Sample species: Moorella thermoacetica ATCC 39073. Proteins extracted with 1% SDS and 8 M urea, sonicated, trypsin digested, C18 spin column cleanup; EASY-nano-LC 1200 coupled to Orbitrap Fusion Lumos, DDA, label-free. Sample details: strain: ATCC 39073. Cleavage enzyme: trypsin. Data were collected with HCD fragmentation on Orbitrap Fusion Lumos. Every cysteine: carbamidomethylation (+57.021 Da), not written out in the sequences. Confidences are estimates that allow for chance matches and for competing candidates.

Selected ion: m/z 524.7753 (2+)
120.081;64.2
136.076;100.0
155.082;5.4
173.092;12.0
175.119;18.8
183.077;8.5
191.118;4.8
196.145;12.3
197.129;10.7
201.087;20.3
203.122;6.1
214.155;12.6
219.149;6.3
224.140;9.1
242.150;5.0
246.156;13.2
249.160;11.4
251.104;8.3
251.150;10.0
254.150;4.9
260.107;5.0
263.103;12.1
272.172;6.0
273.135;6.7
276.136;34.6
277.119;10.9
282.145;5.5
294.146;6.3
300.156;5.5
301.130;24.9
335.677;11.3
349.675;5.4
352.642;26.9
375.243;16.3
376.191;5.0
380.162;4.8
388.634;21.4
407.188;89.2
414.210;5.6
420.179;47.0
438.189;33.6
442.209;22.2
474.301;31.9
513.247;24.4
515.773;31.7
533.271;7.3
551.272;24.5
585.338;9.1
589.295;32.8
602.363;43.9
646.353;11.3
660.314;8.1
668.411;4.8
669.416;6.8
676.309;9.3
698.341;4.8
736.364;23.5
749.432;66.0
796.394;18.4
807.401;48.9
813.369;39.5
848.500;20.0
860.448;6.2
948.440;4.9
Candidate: QLAFDVEAR (99%)
Theoretical neutral mass: 1047.5349 Da
Mass error: +1.1 ppm
Bond coverage: 5 of 8
Measured neutral mass: 1047.536 Da
Peaks accounted for: imm F 120.081; y1 175.119; a2 214.155; b2-H2O 224.140; b2 242.150; y2 246.156; parent-H2O^2 515.773; y5 589.295; y6 736.364; y7 807.401
Further peaks fit a co-eluting peptide: EAVFQVTVR (2+), giving b2 201.087; b3 300.156; y4 474.301; y5 602.363; y6 749.432; y7 848.500